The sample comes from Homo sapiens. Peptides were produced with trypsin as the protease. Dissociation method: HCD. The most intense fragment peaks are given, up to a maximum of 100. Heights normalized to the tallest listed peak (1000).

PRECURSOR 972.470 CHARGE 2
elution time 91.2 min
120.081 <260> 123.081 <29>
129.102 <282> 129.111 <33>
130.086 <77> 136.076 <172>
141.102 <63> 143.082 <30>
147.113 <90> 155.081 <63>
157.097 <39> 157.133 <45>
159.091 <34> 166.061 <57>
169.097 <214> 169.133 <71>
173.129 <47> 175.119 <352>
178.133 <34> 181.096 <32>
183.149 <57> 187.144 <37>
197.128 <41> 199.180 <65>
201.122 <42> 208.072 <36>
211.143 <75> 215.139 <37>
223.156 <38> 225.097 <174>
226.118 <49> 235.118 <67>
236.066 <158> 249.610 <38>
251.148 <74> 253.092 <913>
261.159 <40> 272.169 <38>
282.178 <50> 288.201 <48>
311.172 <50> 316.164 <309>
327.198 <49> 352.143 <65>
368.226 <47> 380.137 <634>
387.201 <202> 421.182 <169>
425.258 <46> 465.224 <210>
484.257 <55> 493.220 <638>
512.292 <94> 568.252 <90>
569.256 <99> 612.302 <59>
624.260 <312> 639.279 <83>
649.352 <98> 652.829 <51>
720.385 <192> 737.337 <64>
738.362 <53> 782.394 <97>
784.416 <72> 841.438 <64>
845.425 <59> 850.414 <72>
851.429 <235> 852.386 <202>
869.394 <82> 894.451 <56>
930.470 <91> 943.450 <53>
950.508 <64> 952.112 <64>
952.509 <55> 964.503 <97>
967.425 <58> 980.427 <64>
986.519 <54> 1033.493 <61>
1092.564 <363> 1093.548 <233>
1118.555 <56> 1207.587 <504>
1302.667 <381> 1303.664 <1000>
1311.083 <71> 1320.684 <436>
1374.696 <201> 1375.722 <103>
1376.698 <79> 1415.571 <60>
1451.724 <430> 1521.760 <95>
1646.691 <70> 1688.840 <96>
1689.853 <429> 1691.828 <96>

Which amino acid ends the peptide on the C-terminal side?
Arginine, i.e. R.

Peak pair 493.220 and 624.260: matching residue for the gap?
Observed 131.040, residue mass 131.040, matched to methionine (M).

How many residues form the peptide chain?
16 residues long.

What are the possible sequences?
[Gln->pyro-Glu]-QMHLMIDQLMAHSHLR
Estimated confidence: 0.99
Next best: nothing close

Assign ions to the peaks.
mz,ion
175.119,y1+
288.201,y2+
425.258,y3+
512.292,y4+
649.352,y5+
720.385,y6+
851.429,y7+
964.503,y8+
1092.564,y9+
1207.587,y10+
1320.684,y11+
1451.724,y12+
380.137,b3+
493.220,b4+
624.260,b5+
737.337,b6+
852.386,b7+
980.427,b8+
1302.667,y11-H2O+
1303.664,y11-NH3+
352.143,a3+
465.224,a4+
223.156,internal-HL-CO
225.097,internal-HS
251.148,internal-HL